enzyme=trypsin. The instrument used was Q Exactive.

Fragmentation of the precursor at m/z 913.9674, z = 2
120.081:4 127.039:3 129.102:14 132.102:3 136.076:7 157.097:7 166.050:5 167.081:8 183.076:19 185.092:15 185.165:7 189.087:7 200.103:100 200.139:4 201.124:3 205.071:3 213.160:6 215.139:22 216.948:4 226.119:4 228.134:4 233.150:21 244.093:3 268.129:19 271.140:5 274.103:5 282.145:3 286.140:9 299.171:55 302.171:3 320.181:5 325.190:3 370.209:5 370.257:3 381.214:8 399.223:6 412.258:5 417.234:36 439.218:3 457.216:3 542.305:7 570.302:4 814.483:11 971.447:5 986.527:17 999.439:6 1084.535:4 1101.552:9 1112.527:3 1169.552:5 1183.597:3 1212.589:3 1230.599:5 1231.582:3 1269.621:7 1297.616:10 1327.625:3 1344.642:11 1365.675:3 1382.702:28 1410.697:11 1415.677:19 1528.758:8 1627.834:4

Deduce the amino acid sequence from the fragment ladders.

The uncharged mass of the precursor at m/z 913.9674 (2+) is 1825.920 Da.

y series read C-terminus first; origin at water plus a proton (19.018):
y1 132.102: +113.084 = L/I
y2 233.150: +101.048 = T
y3 320.181: +87.031 = S
y4 417.234: +97.053 = P
y? 814.483: +397.249 = a stretch that the mass alone does not identify
y? 986.527: +172.044 = a gap that fits D + G (order open)
y? 1101.552: +115.025 = D
y? 1230.599: +129.047 = E
y? 1344.642: +114.043 = N
y? 1415.677: +71.035 = A
y? 1528.758: +113.081 = L/I
y? 1627.834: +99.076 = V
Remainder from the last y ion to MH+: 199.09 = a gap that fits A + Q (order open)

The b series goes from the N-terminus, and its starting value is a proton (1.007):
b2 200.103: +199.096 = a gap that fits A + Q (order open)
b3 299.171: +99.068 = V
b4 412.258: +113.087 = L/I
b? 1169.552: +757.294 = a stretch that the mass alone does not identify
b? 1297.616: +128.064 = Q
b? 1410.697: +113.081 = L/I

Across the two ladders, b 1169.552 to the complement of y 814.483: 156.10 = R

So far the sequence reads <199.096>VLANED<172.044>RQLPSTL, with masses in place of the unread parts. Leu and Ile weigh the same, so both are written L.

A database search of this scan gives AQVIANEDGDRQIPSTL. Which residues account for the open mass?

- AQ: calculated 199.096, observed 199.096
- GD: calculated 172.048, observed 172.044
Calculated mass 1825.917 Da; observed 1825.920 Da.

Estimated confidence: high
Peak annotations: {"y1": 132.102, "internal-PS-CO": 157.097, "internal-PS-H2O": 167.081, "b2-NH3": 183.076, "internal-PS": 185.092, "internal-VI-CO": 185.165, "internal-ST": 189.087, "b2": 200.103, "internal-QV-CO": 200.139, "internal-VI": 213.160, "y2-H2O": 215.139, "internal-QV": 228.134, "y2": 233.150, "internal-NE": 244.093, "internal-PST-H2O": 268.129, "b3-NH3": 282.145, "internal-PST": 286.140, "b3": 299.171, "y3-H2O": 302.171, "y3": 320.181, "y4-H2O": 399.223, "b4": 412.258, "y4": 417.234, "internal-GDRQ": 457.216, "y7": 814.483, "y9": 986.527, "y10-NH3": 1084.535, "y10": 1101.552, "b11": 1169.552, "y11-H2O": 1212.589, "y11": 1230.599, "a12": 1269.621, "b12": 1297.616, "y12-NH3": 1327.625, "y12": 1344.642, "a13": 1382.702, "b13": 1410.697, "y13": 1415.677, "y14": 1528.758, "y15": 1627.834}